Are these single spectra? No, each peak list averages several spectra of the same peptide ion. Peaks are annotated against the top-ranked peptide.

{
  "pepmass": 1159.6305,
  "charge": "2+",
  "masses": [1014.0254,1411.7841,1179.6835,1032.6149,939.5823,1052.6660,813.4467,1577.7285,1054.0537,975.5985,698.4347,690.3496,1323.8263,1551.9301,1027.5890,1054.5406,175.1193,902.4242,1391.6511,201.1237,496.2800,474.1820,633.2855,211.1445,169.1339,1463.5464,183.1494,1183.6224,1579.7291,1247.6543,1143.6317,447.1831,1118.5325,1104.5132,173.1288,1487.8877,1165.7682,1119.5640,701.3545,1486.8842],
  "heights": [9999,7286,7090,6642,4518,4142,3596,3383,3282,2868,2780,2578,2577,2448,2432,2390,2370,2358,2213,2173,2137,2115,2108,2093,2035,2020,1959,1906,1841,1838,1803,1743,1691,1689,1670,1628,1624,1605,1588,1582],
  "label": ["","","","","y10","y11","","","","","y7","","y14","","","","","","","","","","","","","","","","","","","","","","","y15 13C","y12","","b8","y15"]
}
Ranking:
1. VIAGTGSDMYSAIIGAIGALRGPK (0.90)
Formula: C102H172N28O31S
Monoisotopic mass: 2317.2464 Da
Matched intensity: 18%
Bond coverage: 7 of 23
Source protein: 2-methylcitrate synthase (prpC, P31660)
Residues: 211-234
Order not fixed by the main ion series: V1-D8, S11-A12, G15-I17, G18-K24

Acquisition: This one is from Escherichia coli. Precursor fragmentation: HCD.